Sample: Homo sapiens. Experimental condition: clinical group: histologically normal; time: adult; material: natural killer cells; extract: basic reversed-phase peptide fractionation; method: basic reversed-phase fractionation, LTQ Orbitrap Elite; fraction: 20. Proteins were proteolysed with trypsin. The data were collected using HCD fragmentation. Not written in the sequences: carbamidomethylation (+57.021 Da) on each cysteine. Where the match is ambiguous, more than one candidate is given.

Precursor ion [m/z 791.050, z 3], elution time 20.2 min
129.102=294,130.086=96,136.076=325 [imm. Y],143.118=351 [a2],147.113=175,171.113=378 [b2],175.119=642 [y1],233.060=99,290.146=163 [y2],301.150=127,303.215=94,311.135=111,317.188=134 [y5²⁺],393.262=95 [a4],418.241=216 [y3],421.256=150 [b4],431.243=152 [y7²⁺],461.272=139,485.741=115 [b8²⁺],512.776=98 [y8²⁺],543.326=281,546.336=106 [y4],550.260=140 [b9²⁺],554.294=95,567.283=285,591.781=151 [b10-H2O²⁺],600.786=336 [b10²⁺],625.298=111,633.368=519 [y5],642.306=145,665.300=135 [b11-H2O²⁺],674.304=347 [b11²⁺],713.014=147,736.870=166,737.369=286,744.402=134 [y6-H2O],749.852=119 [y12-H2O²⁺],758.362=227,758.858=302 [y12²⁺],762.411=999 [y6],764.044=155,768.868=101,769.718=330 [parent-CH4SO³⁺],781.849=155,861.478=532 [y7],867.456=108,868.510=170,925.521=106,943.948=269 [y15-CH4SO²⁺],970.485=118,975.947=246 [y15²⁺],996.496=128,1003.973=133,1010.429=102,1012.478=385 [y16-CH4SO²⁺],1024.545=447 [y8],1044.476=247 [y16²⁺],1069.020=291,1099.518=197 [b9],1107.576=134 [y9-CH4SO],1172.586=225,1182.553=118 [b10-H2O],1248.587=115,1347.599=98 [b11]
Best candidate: AVIHYRDDETM[Oxidation]YVESKKDR
Reliability: 0.99
PTMs: oxidation on M11; Formula: C101H159N29O35S; Monoisotopic mass: 2370.1274 Da; Backbone bonds with an ion: 15 of 18; Neutral mass: 2370.128 Da; Order taken from the database: A1-V2, Y5-D7